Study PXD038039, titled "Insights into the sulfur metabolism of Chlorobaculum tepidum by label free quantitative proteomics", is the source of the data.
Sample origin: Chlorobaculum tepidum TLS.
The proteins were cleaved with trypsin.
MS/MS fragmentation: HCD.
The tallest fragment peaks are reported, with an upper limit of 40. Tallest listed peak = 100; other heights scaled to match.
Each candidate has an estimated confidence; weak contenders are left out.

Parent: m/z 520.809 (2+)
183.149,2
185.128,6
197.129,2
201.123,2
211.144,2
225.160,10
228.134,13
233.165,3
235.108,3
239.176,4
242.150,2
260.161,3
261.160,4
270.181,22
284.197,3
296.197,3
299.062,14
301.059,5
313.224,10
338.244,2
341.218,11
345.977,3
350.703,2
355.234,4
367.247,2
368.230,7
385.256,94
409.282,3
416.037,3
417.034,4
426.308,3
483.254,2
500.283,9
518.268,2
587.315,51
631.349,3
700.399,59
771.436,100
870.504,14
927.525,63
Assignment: IGVALSDPLR
How sure: very strong, 99%
Modified residues: none; Elemental formula: C46H81N13O14; Theoretical neutral mass: 1039.6026 Da; Explained intensity: 86%; Bond coverage: 7 of 9; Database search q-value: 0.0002; Residues the ladder does not order: P8-R10
Peak identities:
183.149,2 (int. PL-CO)
185.128,6 (int. AL)
197.129,2 (n/a)
201.123,2 (int. LS)
211.144,2 (int. PL)
225.160,10 (n/a)
228.134,13 (int. GVA)
233.165,3 (n/a)
235.108,3 (n/a)
239.176,4 (n/a)
242.150,2 (n/a)
260.161,3 (n/a)
261.160,4 (n/a)
270.181,22 (b3)
284.197,3 (int. VAL)
296.197,3 (n/a)
299.062,14 (n/a)
301.059,5 (n/a)
313.224,10 (a4)
338.244,2 (n/a)
341.218,11 (b4)
345.977,3 (n/a)
350.703,2 (y6^2)
355.234,4 (n/a)
367.247,2 (y3-H2O)
368.230,7 (y3-NH3)
385.256,94 (y3)
409.282,3 (n/a)
416.037,3 (n/a)
417.034,4 (n/a)
426.308,3 (n/a)
483.254,2 (y4-NH3)
500.283,9 (y4)
518.268,2 (n/a)
587.315,51 (y5)
631.349,3 (n/a)
700.399,59 (y6)
771.436,100 (y7)
870.504,14 (y8)
927.525,63 (y9)